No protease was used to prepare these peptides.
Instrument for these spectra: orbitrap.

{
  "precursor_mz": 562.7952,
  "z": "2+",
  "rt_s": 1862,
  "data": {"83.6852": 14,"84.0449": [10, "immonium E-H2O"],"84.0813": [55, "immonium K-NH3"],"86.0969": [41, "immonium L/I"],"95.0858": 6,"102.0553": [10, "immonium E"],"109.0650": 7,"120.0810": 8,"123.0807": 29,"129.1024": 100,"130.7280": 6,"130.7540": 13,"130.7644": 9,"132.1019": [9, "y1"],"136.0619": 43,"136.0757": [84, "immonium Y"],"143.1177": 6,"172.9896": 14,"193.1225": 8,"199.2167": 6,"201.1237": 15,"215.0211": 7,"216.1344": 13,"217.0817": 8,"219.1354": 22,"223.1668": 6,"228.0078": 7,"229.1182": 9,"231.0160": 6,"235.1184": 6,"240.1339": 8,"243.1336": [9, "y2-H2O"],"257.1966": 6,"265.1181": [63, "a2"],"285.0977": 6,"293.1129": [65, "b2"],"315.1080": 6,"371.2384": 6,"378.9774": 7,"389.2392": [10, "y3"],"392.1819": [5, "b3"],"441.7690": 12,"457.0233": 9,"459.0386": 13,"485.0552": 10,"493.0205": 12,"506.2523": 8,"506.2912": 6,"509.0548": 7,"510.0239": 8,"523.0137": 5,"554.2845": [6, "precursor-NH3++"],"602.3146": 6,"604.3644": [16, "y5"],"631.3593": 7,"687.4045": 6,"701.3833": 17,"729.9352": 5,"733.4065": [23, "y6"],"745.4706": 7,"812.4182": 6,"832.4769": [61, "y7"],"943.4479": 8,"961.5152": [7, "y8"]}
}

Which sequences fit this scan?
1) YEVESKKEI, 0.99

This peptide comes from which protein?
Alpha-2,8-sialyltransferase 8F (ST8SIA6, P61647), residues 154 to 162.